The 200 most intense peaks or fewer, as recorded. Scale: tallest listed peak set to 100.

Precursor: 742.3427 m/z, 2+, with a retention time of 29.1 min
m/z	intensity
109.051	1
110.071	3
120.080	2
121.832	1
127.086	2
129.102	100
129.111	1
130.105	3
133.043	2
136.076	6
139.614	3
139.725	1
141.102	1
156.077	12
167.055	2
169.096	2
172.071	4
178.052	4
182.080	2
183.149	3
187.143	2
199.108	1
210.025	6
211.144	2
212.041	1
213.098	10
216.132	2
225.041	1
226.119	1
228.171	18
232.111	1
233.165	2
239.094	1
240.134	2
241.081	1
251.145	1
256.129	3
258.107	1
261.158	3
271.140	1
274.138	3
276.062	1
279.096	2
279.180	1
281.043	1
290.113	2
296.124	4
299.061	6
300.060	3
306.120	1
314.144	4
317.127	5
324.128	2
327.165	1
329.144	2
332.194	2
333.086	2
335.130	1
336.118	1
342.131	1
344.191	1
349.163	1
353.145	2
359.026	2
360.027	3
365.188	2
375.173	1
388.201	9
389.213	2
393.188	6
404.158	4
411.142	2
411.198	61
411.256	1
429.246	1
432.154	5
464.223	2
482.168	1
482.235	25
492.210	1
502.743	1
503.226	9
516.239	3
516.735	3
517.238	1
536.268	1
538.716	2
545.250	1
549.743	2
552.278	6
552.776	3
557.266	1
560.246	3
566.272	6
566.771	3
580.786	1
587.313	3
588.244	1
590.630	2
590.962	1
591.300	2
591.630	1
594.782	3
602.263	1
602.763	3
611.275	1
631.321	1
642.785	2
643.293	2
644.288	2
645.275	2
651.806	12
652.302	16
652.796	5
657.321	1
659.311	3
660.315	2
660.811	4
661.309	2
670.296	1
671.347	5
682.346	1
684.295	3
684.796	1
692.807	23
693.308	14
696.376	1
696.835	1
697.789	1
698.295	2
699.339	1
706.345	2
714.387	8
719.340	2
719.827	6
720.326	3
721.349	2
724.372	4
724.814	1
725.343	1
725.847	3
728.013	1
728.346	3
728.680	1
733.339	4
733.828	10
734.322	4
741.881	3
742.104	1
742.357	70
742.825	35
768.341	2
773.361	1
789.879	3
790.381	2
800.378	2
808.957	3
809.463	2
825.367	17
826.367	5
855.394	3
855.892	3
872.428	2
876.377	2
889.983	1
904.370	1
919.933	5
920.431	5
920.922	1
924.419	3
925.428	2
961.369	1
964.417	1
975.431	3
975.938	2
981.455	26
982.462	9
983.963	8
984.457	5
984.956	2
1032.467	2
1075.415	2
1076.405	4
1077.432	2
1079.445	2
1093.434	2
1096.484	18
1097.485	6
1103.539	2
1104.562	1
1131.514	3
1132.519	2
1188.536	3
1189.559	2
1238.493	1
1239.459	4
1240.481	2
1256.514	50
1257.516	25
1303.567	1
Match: VKC[Carbamidomethyl]DGVGRC[Carbamidomethyl]VGNY
Probability correct: 0.99
Mods: carbamidomethylation on C3 and carbamidomethylation on C9
Monoisotopic mass: 1482.6708 Da
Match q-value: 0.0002
Order not shown by the fragments: none
Ion assignments: 182.080 -> y1; 296.124 -> y2; 353.145 -> y3; 768.341 -> y6; 825.367 -> y7; 981.455 -> y9; 1096.484 -> y10; 1256.514 -> y11; 692.807 -> y12++; 228.171 -> b2; 388.201 -> b3; 503.226 -> b4; 560.246 -> b5; 659.311 -> b6; 872.428 -> b8; 1032.467 -> b9; 516.735 -> b9++; 566.272 -> b10++; 594.782 -> b11++; 651.806 -> b12++; 279.096 -> y2-NH3; 336.118 -> y3-NH3; 964.417 -> y9-NH3; 1079.445 -> y10-NH3; 1238.493 -> y11-H2O; 684.295 -> y12-NH3++; 211.144 -> b2-NH3; 557.266 -> b10-H2O++; 643.293 -> b12-NH3++; 631.321 -> a6; 733.339 -> p-H2O++; 733.828 -> p-NH3++; 271.140 -> internal VGN; 317.127 -> internal C[Carbamidomethyl]VG; 329.144 -> internal DGVG; 333.086 -> internal C[Carbamidomethyl]DG; 404.158 -> internal KC[Carbamidomethyl]D; 432.154 -> internal C[Carbamidomethyl]DGV; 133.043 -> imm. C(cam); 136.076 -> imm. Y; 517.238 -> b9++ isotope; 566.771 -> b10++ isotope; 652.302 -> b12++ isotope; 660.315 -> b6 isotope; 684.796 -> y12-NH3++ isotope; 693.308 -> y12++ isotope; 826.367 -> y7 isotope; 982.462 -> y9 isotope; 1097.485 -> y10 isotope; 1257.516 -> y11 isotope

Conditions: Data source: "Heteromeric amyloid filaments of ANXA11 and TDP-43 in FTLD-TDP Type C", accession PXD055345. Sample from Homo sapiens. Experimental condition: material: prefrontal cortex, sarkosyl-insoluble filament extract; clinical group: FTLD-TDP type C; extract: sarkosyl-insoluble, chymotrypsin digest; fraction: 2. Digested with chymotrypsin. MS/MS on Q Exactive Plus, fragmentation by HCD.